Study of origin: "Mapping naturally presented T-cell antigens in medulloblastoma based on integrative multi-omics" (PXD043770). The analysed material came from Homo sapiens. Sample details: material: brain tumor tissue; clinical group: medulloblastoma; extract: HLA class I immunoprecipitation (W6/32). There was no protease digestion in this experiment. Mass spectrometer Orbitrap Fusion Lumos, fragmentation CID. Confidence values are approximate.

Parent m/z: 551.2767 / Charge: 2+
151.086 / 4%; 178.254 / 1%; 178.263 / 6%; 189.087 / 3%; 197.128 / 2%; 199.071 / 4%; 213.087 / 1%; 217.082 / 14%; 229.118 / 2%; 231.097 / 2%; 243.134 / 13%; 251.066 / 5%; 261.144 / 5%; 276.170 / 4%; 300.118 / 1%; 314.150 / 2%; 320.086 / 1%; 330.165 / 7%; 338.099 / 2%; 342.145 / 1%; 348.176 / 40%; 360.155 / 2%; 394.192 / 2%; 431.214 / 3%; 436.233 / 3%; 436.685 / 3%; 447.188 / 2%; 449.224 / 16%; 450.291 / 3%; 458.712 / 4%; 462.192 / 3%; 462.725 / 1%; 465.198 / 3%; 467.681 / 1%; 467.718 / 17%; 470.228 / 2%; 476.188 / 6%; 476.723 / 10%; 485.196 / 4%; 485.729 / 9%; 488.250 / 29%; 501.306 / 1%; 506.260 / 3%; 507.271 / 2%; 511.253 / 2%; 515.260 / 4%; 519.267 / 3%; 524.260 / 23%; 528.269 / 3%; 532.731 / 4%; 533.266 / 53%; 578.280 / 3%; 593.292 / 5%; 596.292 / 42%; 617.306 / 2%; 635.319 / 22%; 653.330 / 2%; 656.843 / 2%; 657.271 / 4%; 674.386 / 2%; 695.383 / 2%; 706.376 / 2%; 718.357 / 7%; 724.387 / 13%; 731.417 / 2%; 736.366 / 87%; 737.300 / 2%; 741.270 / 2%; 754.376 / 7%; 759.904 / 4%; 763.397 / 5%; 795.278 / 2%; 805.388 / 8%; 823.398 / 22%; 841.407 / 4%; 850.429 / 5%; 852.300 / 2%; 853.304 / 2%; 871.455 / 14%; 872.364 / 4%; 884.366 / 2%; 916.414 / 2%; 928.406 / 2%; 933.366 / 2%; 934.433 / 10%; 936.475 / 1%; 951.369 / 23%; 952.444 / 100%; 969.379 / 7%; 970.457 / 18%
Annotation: 189.087: int TS, 199.071: int SE-H2O, 213.087: b2-H2O, 217.082: int SE, 231.097: b2, 243.134: y2-H2O, 261.144: y2, 276.170: int FK, 330.165: y3-H2O, 348.176: y3, 360.155: b3-H2O, 431.214: y4-H2O, 436.233: y7++, 449.224: y4, 465.198: int FTSE, 476.723: b8-H2O++, 485.729: b8++, 488.250: b4-H2O, 506.260: b4, 578.280: y5-H2O, 596.292: y5, 635.319: b5-H2O, 653.330: b5, 706.376: y6-H2O, 724.387: y6, 736.366: b6-H2O, 754.376: b6, 823.398: b7-H2O, 841.407: b7, 871.455: y7, 952.444: b8-H2O, 970.457: b8
Call: ETFKFTSEL - 99%
Modified residues: none
Molecular formula: C51H76N10O17
Theoretical neutral mass: 1100.5390 Da
Precursor mass error: -0.1 ppm
Matched intensity: 65%
Cleavages seen: 7 of 8
Measured neutral mass: 1100.539 Da